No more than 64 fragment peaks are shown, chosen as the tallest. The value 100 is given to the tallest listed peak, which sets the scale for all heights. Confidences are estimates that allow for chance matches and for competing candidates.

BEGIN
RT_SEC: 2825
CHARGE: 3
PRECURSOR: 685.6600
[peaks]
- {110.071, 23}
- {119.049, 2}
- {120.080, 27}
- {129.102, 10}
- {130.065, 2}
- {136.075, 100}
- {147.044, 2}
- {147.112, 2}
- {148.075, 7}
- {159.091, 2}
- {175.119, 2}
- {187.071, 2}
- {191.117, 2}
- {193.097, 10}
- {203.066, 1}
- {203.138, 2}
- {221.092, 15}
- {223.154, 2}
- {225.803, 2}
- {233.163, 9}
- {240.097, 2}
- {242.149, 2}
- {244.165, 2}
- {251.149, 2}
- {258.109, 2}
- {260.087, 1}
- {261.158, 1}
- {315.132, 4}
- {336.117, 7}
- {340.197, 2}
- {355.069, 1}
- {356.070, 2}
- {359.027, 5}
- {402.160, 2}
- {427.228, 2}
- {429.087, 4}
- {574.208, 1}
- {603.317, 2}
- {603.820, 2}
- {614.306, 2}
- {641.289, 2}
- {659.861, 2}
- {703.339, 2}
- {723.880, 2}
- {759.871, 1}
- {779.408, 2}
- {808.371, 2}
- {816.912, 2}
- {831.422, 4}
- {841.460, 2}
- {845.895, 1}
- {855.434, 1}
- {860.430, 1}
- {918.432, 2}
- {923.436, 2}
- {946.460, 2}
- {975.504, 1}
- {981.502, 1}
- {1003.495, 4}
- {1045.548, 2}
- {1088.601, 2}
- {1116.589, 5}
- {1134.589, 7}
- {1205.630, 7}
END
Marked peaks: Y immonium at 136.075; F immonium at 120.080; H immonium at 110.071; b2+ at 221.092; a2+ at 193.097; b3+ at 336.117; y11+ at 1205.630; y10+ at 1134.589; y10-H2O+ at 1116.589; internal GEQ at 315.132; internal GE at 187.071; internal SGEQ at 402.160; y4+ at 427.228; y6+ at 703.339; internal HI at 251.149; y11++ iso1 at 603.820; y11++ at 603.317; y2+ at 203.138; internal EQ at 258.109; y15++ at 816.912; y18++ at 946.460; y3+ at 340.197; internal EQ-H2O at 240.097; y12++ at 659.861; internal HI-CO at 223.154; y14-H2O++ at 779.408; internal QI at 242.149; y13++ at 723.880; y16++ at 860.430; internal GDS at 260.087; internal DS at 203.066
Match: YGDSGEQIAGFVKEFSHIA - 90%
Modifications: none; Theoretical neutral mass: 2053.9745 Da; Error: -7.9 ppm; Source protein: Lysosomal protective protein (CTSA, P10619); Location: 430-448; Taxon: Homo sapiens; Neutral mass: 2053.958 Da; Residues the ladder does not order: G5-E6, G10-K13, E14-F15, I18-A19

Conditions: Species sampled: Homo sapiens. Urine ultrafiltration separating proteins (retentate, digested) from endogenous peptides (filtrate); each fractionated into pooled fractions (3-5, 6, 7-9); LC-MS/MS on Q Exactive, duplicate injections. The sample: material: urine; clinical group: healthy; extract: protein fraction (ultrafiltration retentate, digested); fraction: fraction 6; method: LC-MS/MS, Q Exactive. Precursor fragmentation: HCD.